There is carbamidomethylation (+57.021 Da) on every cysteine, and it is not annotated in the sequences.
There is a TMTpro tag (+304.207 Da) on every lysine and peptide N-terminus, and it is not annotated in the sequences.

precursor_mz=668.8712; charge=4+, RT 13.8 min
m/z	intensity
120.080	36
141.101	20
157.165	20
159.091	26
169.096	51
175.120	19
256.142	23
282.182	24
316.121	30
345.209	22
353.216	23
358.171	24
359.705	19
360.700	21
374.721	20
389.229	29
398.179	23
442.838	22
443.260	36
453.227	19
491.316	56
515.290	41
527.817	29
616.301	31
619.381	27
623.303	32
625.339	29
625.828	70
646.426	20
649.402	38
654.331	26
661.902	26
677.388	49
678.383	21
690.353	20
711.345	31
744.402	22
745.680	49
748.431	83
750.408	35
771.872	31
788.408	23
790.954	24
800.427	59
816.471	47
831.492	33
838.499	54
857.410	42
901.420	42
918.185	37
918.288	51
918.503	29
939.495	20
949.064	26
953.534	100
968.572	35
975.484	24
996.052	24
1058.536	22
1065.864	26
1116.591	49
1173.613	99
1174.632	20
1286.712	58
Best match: VSWAPALGSAAALGYHVQFGPLR
Confidence: very likely
Theoretical neutral mass: 2671.4559 Da; Intensity explained: 34%; Cleavages seen: 10 of 22; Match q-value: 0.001; Protein's organism: Homo sapiens; Precursor neutral mass: 2671.456 Da
Matched peaks:
120.080  F immonium
159.091  W immonium
175.120  y(1)
282.182  int(PAL)
353.216  int(APAL)
491.316  b(2)
649.402  a(3)
677.388  b(3)
748.431  b(4)
750.408  y(14)^2
816.471  y(7)
953.534  y(8)
1116.591  y(9)
1173.613  y(10)
1286.712  y(11)

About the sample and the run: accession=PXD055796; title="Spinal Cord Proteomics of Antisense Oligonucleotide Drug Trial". The sample derives from Homo sapiens. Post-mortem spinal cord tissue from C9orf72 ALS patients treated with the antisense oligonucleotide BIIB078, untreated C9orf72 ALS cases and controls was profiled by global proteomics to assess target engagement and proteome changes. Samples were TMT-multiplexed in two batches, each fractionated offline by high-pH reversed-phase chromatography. Recorded for this sample: run type: fraction series; material: spinal cord tissue; extract: high-pH reversed-phase peptide fraction; fraction: 43. The peptides come from proteins digested with trypsin. Recorded with HCD fragmentation (instrument: Orbitrap Astral).